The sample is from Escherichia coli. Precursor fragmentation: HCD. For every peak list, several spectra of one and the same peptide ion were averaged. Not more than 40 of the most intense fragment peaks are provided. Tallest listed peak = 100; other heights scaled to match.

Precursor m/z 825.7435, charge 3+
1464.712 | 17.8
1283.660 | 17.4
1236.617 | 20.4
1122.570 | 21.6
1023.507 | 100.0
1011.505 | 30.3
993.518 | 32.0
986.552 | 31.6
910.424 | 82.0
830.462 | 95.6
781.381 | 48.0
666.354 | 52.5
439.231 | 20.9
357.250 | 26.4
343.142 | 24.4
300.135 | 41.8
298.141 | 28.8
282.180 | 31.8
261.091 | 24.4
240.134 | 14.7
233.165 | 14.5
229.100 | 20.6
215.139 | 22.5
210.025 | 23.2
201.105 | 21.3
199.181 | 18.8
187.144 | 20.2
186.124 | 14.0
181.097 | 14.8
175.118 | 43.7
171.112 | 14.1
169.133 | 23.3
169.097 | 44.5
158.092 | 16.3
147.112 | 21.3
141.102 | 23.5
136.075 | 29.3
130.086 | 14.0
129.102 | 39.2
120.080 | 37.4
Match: MPALFLGHGSPMNVLEDNLYTR
ID confidence: very high
Competing matches: none found
Modifications: none; Matched intensity: 60%; From protein: 4,5-DOPA dioxygenase extradiol (ygiD, P24197); Species: Escherichia coli; Order not fixed by the main ion series: M1-P2, L4-S10, P11-M12, N18-L19, Y20-T21
Explained peaks: 175.118 -> y(1) | 439.231 -> y(3) | 666.354 -> y(5) | 781.381 -> y(6) | 910.424 -> y(7) | 1023.507 -> y(8) | 1122.570 -> y(9) | 1236.617 -> y(10) | 1464.712 -> y(12) | 229.100 -> b(2) | 300.135 -> b(3) | 1011.505 -> b(10) | 158.092 -> y(1)-NH3 | 201.105 -> a(2) | 141.102 -> internal PA-CO | 169.097 -> internal PA | 171.112 -> internal LG | 282.180 -> internal PAL | 343.142 -> internal PMN | 120.080 -> Imm-F | 136.075 -> Imm-Y